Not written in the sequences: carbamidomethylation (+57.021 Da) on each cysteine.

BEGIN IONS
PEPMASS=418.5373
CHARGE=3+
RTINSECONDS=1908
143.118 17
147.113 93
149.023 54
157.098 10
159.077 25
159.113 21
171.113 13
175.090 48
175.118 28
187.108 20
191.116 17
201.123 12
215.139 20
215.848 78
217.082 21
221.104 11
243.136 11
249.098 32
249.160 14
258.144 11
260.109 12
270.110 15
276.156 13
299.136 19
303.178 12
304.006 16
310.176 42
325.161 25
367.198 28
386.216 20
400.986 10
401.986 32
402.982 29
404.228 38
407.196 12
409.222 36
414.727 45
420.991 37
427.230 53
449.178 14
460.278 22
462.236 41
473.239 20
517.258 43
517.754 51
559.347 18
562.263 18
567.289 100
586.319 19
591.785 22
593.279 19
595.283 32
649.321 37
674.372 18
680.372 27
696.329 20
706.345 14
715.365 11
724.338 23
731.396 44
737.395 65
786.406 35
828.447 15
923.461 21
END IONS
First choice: AMQHAEIYYK [0.99]
Modified residues: none | Molecular formula: C57H84N14O16S | Calculated monoisotopic mass: 1252.5910 Da | Precursor mass error: -0.8 ppm | Share of listed intensity explained: 25% | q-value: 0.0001 | Precursor neutral mass: 1252.590 Da | Residues the ladder does not order: M2-Q3
Ion assignments: 147.113 y1; 175.090 a2; 310.176 y2; 462.236 y7^2; 473.239 y3; 517.258 y8-18^2; 517.754 y8-17^2; 586.319 y4; 591.785 y9^2; 715.365 y5; 786.406 y6; 923.461 y7
Apparently also in the isolation window: VGIYTGAR [z=2] - 157.098 b2; 175.118 y1; 303.178 y3; 404.228 y4; 567.289 y5; 680.372 y6; 737.395 y7

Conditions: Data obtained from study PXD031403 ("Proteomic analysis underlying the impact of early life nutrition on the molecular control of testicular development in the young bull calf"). The sample was obtained from Bos taurus. The sample: material: testes parenchyma. Digest: trypsin. Acquired on Q Exactive with HCD.